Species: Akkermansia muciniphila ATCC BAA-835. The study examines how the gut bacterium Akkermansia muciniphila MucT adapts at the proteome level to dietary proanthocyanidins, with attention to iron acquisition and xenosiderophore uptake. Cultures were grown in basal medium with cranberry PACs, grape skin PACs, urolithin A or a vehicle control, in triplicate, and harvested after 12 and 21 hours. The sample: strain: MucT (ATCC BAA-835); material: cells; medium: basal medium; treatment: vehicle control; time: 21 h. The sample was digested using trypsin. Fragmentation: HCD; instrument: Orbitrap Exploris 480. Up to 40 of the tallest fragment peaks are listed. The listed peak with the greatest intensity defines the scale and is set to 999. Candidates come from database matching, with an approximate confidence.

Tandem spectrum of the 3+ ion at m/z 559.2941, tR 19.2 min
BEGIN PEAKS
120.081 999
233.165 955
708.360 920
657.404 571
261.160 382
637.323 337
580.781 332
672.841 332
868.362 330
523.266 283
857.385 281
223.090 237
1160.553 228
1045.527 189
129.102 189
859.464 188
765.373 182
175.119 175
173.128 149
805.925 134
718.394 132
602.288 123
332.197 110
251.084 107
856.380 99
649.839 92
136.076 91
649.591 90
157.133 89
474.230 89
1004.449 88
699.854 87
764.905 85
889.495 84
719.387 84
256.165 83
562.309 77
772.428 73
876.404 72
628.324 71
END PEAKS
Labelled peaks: 175.119 -> y1 +R; 657.404 -> y5; 772.428 -> y6 +D; 859.464 -> y7 +S; 1045.527 -> y9 +GE; 523.266 -> y9 2+; 1160.553 -> y10 +D; 580.781 -> y10 2+; 637.323 -> y11 2+ +L; 672.841 -> y12 2+ +A; 708.360 -> y13 2+ +A; 764.905 -> y14 2+ +L; 261.160 -> b2 +FL; 332.197 -> b3 +A; 628.324 -> y11-H2O 2+; 233.165 -> a2; 256.165 -> int. LAA; 120.081 -> imm. F
Interpretation: FLAALDGESDPEKKR
ID confidence: confident
Theoretical neutral mass: 1674.8577 Da; Mass error: +1.7 ppm; Share of listed intensity explained: 68%; Cleavages seen: 10 of 14; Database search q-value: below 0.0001; Organism: Akkermansia muciniphila; Precursor neutral mass: 1674.860 Da